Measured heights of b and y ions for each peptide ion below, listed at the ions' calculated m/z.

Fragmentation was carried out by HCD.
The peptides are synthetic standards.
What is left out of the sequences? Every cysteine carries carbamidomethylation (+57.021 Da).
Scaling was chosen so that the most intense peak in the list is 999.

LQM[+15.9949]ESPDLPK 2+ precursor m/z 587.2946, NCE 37
147.113 149 y1
242.150 285 b2
244.166 999 y2
285.168 7 y5^2
357.250 240 y3
389.185 36 b3
472.277 29 y4
518.228 7 b4
569.329 360 y5
656.361 210 y6
785.404 167 y7
817.340 13 b7
932.439 158 y8

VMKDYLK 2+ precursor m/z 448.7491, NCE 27
147.113 188 y1
231.116 119 b2
260.197 46 y2
333.695 83 y5^2
359.211 12 b3
399.215 319 y6^2
423.260 156 y3
474.238 81 b4
538.287 254 y4
637.301 54 b5
666.382 999 y5
750.385 67 b6
797.423 716 y6

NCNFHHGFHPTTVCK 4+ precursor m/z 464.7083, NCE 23
147.113 32 y1
275.081 130 b2
307.143 45 y2
337.129 24 b5^2
353.184 999 y6^2
384.491 28 b9^3
395.194 131 y10^3
405.659 23 b6^2
406.212 20 y3
421.713 30 y7^2
440.880 124 y11^3
489.903 136 y12^3
495.247 12 y8^2
507.260 151 y4
517.230 22 b13^3
523.758 101 y9^2
527.917 597 y13^3
536.192 34 b4
576.233 279 b9^2
581.261 740 y14^3
592.287 119 y10^2
608.307 71 y5
660.817 25 y11^2
673.251 42 b5
705.360 119 y6
725.807 15 b12^2
734.351 21 y12^2
775.341 24 b13^2
1014.400 28 b8

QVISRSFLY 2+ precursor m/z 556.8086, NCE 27
182.081 815 y1
228.134 282 b2
295.165 243 y2
336.195 5 b6^2
341.218 37 b3
409.730 69 b7^2
428.250 3 b4
442.234 7 y3
466.272 88 b8^2
529.266 7 y4
584.352 17 b5
671.383 17 b6
685.367 59 y5
772.399 424 y6
818.452 172 b7
885.483 999 y7
931.536 140 b8
984.551 65 y8

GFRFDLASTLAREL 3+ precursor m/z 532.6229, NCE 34
132.102 28 y1
205.097 12 b2
261.145 12 y2
301.187 57 y5^2
312.150 39 b5^2
351.711 17 y6^2
361.198 49 b3
368.692 50 b6^2
404.211 31 b7^2
417.246 115 y3
447.727 9 b8^2
488.283 999 y4
508.267 18 b4
590.311 4 b11^2
601.367 568 y5
623.294 564 b5
668.362 21 b12^2
696.386 5 y12^2
702.414 251 y6
732.883 12 b13^2
736.378 415 b6
789.446 366 y7
807.415 220 b7
860.484 45 y8
894.447 51 b8
995.495 44 b9

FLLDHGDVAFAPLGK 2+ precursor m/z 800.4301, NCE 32
147.113 96 y1
204.134 488 y2
261.160 230 b2
317.218 100 y3
374.244 23 b3
414.271 999 y4
484.745 15 b9^2
485.308 211 y5
489.271 36 b4
556.298 309 y11^2
558.280 46 b10^2
613.812 167 y12^2
626.330 113 b5
632.377 90 y6
642.325 23 b12^2
670.354 249 y13^2
683.351 61 b6
703.414 85 y7
726.896 98 y14^2
798.378 146 b7
802.482 76 y8
897.446 147 b8
917.509 60 y9
968.484 279 b9
974.531 280 y10
1111.589 120 y11
1115.552 255 b10
1186.589 539 b11
1226.616 100 y12
1283.642 14 b12
1339.700 83 y13
1396.726 70 b13
1453.747 33 b14

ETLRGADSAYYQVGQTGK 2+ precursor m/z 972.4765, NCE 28
147.113 51 y1
204.134 297 y2
305.182 508 y3
433.241 64 y4
490.262 868 y5
500.283 68 b4
589.330 428 y6
614.286 44 b11^2
678.315 207 b12^2
717.389 210 y7
727.849 71 b13^2
743.368 999 b7
870.913 119 b16^2
880.452 280 y8
901.437 210 b9
907.955 250 y17^2
1043.516 167 y9
1064.501 341 b10
1201.585 627 y11
1227.564 368 b11
1355.623 397 b12
1444.670 40 y14
1454.691 443 b13
1511.713 160 b14
1639.771 106 b15

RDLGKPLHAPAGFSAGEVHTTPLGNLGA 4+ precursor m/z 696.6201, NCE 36
147.076 200 y2
260.160 74 y3
272.135 42 b2
442.241 23 b4
459.269 407 b8^2
483.265 58 b14^3
494.788 999 b9^2
543.314 66 b10^2
570.336 132 b5
578.833 67 b11^2
607.344 127 b12^2
641.362 47 y7
647.674 107 b19^3
680.878 144 b13^2
681.357 164 b20^3
715.040 77 b21^3
724.394 47 b14^2
742.409 19 y8
747.391 16 b22^3
759.912 62 b15^2
780.473 95 b7
785.085 37 b23^3
788.423 66 b16^2
804.092 39 b24^3
842.107 64 b25^3
843.457 20 y9
852.944 246 b17^2
902.479 199 b18^2
917.532 113 b8
971.008 47 b19^2
988.569 196 b9
1021.532 26 b20^2
1072.056 20 b21^2
1120.582 26 b22^2
1423.718 15 y15

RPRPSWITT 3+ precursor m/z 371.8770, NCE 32
120.066 665 y1
205.635 50 b3^2
221.113 90 y2
254.161 56 b2
297.677 293 b5^2
390.717 999 b6^2
410.262 29 b3
447.259 484 b7^2
497.783 91 b8^2
594.347 45 b5
704.361 14 y6
780.426 228 b6
893.510 23 b7

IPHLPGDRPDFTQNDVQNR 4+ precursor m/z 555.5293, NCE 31
175.119 137 y1
211.144 86 b2
258.648 38 y4^2
289.162 159 y2
348.203 168 b3
417.220 999 y3
449.567 37 b12^3
461.287 171 b4
516.289 455 y4
549.788 151 b10^2
568.609 29 b15^3
623.322 353 b11^2
631.316 307 y5
673.846 236 b12^2
737.875 186 b13^2
745.359 368 y6
745.361 368 y12^2
794.897 56 b14^2
852.410 209 b15^2

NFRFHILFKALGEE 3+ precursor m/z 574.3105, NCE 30
148.060 786 y1
351.677 764 b5^2
408.219 406 b6^2
447.209 70 y4
464.761 227 b7^2
538.295 120 b8^2
565.288 119 b4
637.861 262 b10^2
646.341 250 y6
694.404 138 b11^2
702.347 999 b5
722.914 117 b12^2
730.406 74 y12^2
787.436 194 b13^2
793.409 466 y7
815.431 177 b6
906.493 454 y8
928.515 110 b7

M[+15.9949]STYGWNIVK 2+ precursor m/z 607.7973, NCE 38
147.113 709 y1
235.075 999 b2
246.181 622 y2
336.122 113 b3
359.265 271 y3
440.240 20 y7^2
473.308 445 y4
556.207 19 b5
659.388 237 y5
716.409 990 y6
856.329 22 b7
879.472 524 y7
980.520 234 y8
1067.552 131 y9